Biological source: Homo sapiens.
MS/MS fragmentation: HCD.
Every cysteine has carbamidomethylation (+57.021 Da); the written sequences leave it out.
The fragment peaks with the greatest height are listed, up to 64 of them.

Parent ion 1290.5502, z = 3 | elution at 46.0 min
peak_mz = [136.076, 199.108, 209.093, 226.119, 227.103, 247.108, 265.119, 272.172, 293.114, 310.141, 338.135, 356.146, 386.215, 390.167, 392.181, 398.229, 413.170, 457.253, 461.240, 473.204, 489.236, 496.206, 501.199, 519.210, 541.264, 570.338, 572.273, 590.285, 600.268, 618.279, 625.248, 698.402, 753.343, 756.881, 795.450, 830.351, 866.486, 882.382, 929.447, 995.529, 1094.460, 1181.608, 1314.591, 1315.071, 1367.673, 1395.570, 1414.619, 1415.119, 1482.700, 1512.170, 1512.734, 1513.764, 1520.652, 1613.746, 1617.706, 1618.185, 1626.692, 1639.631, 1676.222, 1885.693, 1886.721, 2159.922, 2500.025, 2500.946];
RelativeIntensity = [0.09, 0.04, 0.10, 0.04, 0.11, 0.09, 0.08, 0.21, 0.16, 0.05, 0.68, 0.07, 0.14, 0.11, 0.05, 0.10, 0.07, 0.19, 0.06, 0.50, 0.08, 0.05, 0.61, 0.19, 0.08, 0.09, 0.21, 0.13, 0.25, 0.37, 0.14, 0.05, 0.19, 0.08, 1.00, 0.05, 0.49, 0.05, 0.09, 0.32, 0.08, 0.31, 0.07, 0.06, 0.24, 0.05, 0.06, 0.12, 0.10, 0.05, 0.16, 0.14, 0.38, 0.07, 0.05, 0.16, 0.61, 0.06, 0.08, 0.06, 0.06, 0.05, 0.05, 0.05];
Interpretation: EPEYVPDPDAEKPEDWDEDMDGEWEAPQIANPR (prob. 0.99)
Elemental formula: C168H237N41O63S
Calculated mass: 3868.6323 Da
Error: -0.9 ppm
Intensity explained: 79%
Cleavages seen: 19 of 32
Protein match: Calnexin (CANX, P27824)
Location: 327-359
Observed mass: 3868.629 Da
Marked peaks:
imm Y	136.076
a2	199.108
b2-H2O	209.093
int(PQ)	226.119
b2	227.103
int(EY-CO)	265.119
y2	272.172
int(EY)	293.114
int(PDP)	310.141
b3-H2O	338.135
b3	356.146
y3	386.215
int(PEY)	390.167
int(EYV)	392.181
y7^2	398.229
int(PDAE)	413.170
y4	457.253
int(PEYV)	489.236
int(PDPDA)	496.206
b4-H2O	501.199
b4	519.210
int(PDAEK)	541.264
y5	570.338
a5	590.285
b5-H2O	600.268
b5	618.279
int(PDPDAE)	625.248
y6	698.402
y7	795.450
b7	830.351
y8	866.486
y9	995.529
y10	1181.608
y12	1367.673
y24^2	1414.619
y24^2 M+1	1415.119
y13	1482.700
y26^2	1520.652
y14	1613.746
y28-NH3^2	1618.185
y28^2	1626.692
y29^2	1676.222
y21	2500.025